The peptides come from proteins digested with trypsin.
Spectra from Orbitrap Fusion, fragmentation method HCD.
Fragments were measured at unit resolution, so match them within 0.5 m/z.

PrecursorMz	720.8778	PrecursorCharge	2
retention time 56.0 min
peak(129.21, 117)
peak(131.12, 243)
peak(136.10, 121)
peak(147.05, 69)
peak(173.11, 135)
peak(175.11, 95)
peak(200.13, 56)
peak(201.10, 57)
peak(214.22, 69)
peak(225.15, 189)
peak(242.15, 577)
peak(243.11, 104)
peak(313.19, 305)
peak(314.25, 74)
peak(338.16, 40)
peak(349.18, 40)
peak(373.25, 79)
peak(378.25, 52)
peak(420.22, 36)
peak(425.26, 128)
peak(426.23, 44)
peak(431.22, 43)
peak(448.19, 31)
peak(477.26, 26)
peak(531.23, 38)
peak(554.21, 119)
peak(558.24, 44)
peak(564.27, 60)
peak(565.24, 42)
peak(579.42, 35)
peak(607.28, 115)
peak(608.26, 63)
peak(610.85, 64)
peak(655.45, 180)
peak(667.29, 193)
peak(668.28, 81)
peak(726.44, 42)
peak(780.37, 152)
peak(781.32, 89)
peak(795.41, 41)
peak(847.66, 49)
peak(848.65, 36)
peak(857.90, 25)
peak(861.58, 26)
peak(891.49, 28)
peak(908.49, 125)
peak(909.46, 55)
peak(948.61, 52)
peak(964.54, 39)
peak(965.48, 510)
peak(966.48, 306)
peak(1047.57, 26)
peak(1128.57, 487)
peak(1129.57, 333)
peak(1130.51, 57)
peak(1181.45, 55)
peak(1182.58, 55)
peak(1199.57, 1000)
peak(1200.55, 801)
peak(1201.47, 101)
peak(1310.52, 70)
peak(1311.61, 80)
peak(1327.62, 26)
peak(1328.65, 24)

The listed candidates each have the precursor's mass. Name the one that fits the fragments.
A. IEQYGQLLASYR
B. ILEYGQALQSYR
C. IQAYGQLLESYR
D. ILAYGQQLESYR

IQAYGQLLESYR (C).

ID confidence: 0.99
Labelled peaks:
175.11: y1
338.16: y2
425.26: y3
554.21: y4
667.29: y5
780.37: y6
908.49: y7
965.48: y8
1128.57: y9
1199.57: y10
1327.62: y11
242.15: b2
313.19: b3
891.49: y7-17
1182.58: y10-17
655.45: y11-18^2
225.15: b2-17
214.22: a2
448.19: a4
136.10: Imm-Y
426.23: y3+i
668.28: y5+i
781.32: y6+i
909.46: y7+i
966.48: y8+i
1129.57: y9+i
1200.55: y10+i
1328.65: y11+i